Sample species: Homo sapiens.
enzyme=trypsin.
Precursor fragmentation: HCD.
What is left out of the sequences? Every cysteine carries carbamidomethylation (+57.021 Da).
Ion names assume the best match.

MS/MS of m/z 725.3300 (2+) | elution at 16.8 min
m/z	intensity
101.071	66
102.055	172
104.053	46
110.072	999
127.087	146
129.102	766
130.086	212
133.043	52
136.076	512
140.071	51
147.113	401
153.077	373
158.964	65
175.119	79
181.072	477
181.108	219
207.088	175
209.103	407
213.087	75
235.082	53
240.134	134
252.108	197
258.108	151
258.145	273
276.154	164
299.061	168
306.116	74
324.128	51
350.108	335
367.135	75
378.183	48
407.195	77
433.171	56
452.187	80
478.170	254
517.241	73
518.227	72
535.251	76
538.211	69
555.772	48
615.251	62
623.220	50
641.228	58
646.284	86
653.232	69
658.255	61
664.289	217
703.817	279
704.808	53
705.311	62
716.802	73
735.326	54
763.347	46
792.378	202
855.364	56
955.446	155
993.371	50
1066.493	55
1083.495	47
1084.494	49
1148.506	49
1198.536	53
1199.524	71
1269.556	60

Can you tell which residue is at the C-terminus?
That is lysine (K).

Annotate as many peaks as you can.
147.11 (y1), 276.15 (y2), 407.20 (y3), 535.25 (y4), 664.29 (y5), 792.38 (y6), 955.45 (y7), 1083.50 (y8), 1198.54 (y9), 1269.56 (y10), 181.07 (b1), 252.11 (b2), 367.14 (b3), 658.26 (b5), 129.10 (y1-H2O), 130.09 (y1-NH3), 258.15 (y2-H2O), 517.24 (y4-H2O), 518.23 (y4-NH3), 646.28 (y5-H2O), 1066.49 (y8-NH3), 478.17 (b4-NH3), 641.23 (b5-NH3), 153.08 (a1), 716.80 (prec-NH3²⁺), 258.11 (EQ internal), 101.07 (Imm-Q), 102.06 (Imm-E), 104.05 (Imm-M), 110.07 (Imm-H), 136.08 (Imm-Y), 1084.49 (y8+i)

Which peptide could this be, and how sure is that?
[Carbamyl]-HADQYKEQMEK
P(correct): 90%

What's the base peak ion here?
The identity of the m/z 110.072 peak is Imm-H: the immonium ion of histidine.

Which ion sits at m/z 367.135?
The ion b3 gives the peak at m/z 367.135; it corresponds to the first 3 residues (HAD), charge 1+.

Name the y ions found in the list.
y1, y2, y3, y4, y5, y6, y7, y8, y9 and y10.

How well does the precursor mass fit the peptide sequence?
m/z calculated: 725.3250. Resulting error: +6.9 ppm.